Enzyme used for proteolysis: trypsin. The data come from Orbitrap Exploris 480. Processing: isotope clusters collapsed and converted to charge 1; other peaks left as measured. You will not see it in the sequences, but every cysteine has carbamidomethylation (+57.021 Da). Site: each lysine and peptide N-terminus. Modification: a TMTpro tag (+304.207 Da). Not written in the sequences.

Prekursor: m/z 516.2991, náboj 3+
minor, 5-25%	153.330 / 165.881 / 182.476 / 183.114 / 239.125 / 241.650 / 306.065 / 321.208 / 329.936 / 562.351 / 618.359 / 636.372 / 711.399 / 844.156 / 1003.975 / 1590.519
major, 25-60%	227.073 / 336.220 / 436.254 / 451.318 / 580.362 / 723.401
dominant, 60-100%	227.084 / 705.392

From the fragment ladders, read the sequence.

The precursor ion (m/z 516.2991, charge 3+) has a neutral mass of 1545.875 Da.

y series, C-terminal end first, starting from the mass of water plus a proton (19.018):
y1 451.318: +432.300 = K(+304.21)
y2 580.362: +129.044 = E
y3 711.399: +131.037 = M
The last y ion falls 835.48 short of MH+, which corresponds to a gap (residues unknown)

b ladder, starting at 1.007 for a proton, read from the N-terminus:
b1 436.254: +435.247 = M with the terminal +304.21
b3 636.372: +200.118 = tentatively L/I + S, or T + V, order unknown
b4 723.401: +87.029 = S

From b 723.401, y 711.399 and the neutral mass: 113.09 = L/I

Result: M{200.118}SLMEK, incomplete where a mass is shown. L is written for L/I.

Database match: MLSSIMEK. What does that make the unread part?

200.118: LS, 200.116 by calculation
The whole peptide comes to 1545.876 Da, against 1545.875 measured.

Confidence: confident
What each peak is:
- y1 +K, 451.318
- y2 +E, 580.362
- y3 +M, 711.399
- b1 +M, 436.254
- b3 +LS, 636.372
- b4 +S, 723.401
- y2-H2O, 562.351
- b3-H2O, 618.359
- b4-H2O, 705.392